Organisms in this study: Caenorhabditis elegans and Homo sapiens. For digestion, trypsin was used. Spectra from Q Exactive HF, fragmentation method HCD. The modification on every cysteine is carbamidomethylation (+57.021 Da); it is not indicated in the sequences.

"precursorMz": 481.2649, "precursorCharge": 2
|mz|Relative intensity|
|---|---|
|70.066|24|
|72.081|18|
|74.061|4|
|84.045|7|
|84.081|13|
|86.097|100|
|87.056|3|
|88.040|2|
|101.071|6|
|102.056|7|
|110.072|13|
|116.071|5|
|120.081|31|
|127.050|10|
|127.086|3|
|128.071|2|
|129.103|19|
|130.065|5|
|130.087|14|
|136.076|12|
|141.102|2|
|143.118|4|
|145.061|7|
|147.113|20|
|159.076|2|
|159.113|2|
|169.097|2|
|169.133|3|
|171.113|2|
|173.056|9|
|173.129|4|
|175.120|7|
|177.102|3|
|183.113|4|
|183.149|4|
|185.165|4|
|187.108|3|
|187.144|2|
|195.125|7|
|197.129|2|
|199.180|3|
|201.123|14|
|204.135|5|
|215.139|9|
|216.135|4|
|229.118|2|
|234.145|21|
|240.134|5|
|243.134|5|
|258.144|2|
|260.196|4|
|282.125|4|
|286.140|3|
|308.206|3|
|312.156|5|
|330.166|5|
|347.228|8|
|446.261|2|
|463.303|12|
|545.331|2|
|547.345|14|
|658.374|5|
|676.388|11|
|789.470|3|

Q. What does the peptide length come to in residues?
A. 9 residues long.

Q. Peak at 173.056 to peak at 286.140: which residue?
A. The difference is 113.084, which corresponds to leucine or isoleucine (L/I), residue mass 113.084.

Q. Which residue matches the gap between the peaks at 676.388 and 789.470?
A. Spacing 113.082 -> leucine or isoleucine (L/I), residue mass 113.084.

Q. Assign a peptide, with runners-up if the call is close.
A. GDLESLLSK
Assignment confidence: 99%
Could also be: none close

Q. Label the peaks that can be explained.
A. E-H2O immonium (84.045) | K-NH3 immonium (84.081) | L/I immonium (86.097) | D immonium (88.040) | E immonium (102.056) | y1-H2O (129.103) | y1-NH3 (130.087) | a2 (145.061) | y1 (147.113) | b2 (173.056) | int(SL-CO) (173.129) | int(SL-H2O) (183.113) | int(SL) (201.123) | int(LE-CO) (215.139) | y2-H2O (216.135) | int(DL) (229.118) | y2 (234.145) | int(LE) (243.134) | a3 (258.144) | b3 (286.140) | int(LES-H2O) (312.156) | int(LES) (330.166) | y3 (347.228) | y5 (547.345) | y6-H2O (658.374) | y6 (676.388) | y7 (789.470)

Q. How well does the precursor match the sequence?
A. Theoretical m/z = 481.2637, thus error = +2.6 ppm.

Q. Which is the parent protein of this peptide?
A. Xenotropic and polytropic retrovirus receptor 1 homolog (CELE_Y39A1A.22, Q9XX10, Caenorhabditis elegans), residues 645 to 653.

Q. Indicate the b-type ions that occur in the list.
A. b2 and b3.

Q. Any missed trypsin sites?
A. Missed sites: 0.